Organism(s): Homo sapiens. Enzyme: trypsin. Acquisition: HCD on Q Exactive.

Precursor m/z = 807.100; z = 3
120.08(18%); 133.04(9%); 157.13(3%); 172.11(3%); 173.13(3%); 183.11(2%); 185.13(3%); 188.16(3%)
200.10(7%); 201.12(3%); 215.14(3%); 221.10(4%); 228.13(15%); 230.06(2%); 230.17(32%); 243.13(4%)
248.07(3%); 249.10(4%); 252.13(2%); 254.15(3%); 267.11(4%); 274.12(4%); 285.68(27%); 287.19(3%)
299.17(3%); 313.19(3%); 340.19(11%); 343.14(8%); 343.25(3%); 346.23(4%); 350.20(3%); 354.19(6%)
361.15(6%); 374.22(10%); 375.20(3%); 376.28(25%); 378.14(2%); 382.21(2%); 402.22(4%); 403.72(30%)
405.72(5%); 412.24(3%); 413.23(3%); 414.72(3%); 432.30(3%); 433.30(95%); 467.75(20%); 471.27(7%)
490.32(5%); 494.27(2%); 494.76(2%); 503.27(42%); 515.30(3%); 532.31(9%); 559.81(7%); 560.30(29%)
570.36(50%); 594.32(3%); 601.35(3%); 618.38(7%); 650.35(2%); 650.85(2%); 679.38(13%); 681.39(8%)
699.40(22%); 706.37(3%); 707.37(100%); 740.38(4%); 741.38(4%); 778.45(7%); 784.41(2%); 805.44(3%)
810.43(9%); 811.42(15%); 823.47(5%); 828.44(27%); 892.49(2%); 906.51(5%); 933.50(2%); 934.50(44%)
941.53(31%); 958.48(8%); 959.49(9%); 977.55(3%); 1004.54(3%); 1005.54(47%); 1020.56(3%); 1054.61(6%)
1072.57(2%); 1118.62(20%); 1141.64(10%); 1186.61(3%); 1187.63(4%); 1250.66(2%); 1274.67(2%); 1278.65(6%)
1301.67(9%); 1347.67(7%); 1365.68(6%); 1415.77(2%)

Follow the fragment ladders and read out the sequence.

The precursor at m/z 807.100, charge 3+, has a neutral mass of 2418.278 Da.

y-ion ladder, read starting at the C-terminus, from H2O plus a proton (19.018):
y1 376.28: +357.26 = K(+229.16)
y2 433.30: +57.02 = G
y3 570.36: +137.06 = H
y4 699.40: +129.04 = E
y5 828.44: +129.04 = E
y6 941.53: +113.09 = L/I
y7 1054.61: +113.08 = L/I
y8 1141.64: +87.03 = S
y9 1301.67: +160.03 = C(+57.02)
From the last y ion to the intact peptide (MH+): 1117.62 = an unresolved gap

Series: b; read from: N-terminus; start: a proton (1.007):
b1 287.19: +286.18 = G with the terminal +229.16
b2 374.22: +87.03 = S
b3 560.30: +186.08 = W
b4 707.37: +147.07 = F
b6 934.50: +227.13 = a gap that may be A + R, or L/I + N, or Q + V (this step gives no order)
b7 1005.54: +71.04 = A
b8 1118.62: +113.08 = L/I
b9 1278.65: +160.03 = C(+57.02)
b10 1365.68: +87.03 = S

These singly charged ions give only part of the sequence: (+229.16)-GSWF<227.13>ALC(+57.02)SLLEEHGK(+229.16). I and L are not distinguished.

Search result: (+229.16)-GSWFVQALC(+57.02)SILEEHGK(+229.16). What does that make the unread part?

VQ weighs 227.127, for the gap of 227.13.
The whole peptide comes to 2418.277 Da, against 2418.278 measured.

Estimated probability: 0.99
Fragment matches:
707.37  b4
433.30  y2
570.36  y3
1005.54  b7
934.50  b6
230.17  tag ion
941.53  y6
560.30  b3
285.68  y3^2
828.44  y5
376.28  y1
699.40  y4
1118.62  b8
120.08  F immonium
811.42  y5-17
228.13  int VQ
679.38  a4
1141.64  y8
374.22  b2
810.43  y5-18
1301.67  y9
532.31  a3
133.04  C(cam) immonium
343.14  int LC(+57.02)S-18
681.39  y4-18
200.10  int QA
471.27  y6^2
1347.67  b10-18
361.15  int LC(+57.02)S
1278.65  b9
1054.61  y7
1365.68  b10
405.72  y5-18^2
906.51  a6
267.11  int EH
243.13  int LE
274.12  int LC(+57.02)
346.23  a2
249.10  int EH-18
201.12  int SI
414.72  y5^2
299.17  int VQA
375.20  int FVQ
313.19  int QAL
215.14  int LE-28
173.13  int SI-28
248.07  int C(+57.02)S
350.20  y4^2
172.11  int QA-28
185.13  int AL
977.55  a7
287.19  b1
157.13  int AL-28
183.11  int SI-18
230.06  int C(+57.02)S-18
1250.66  a9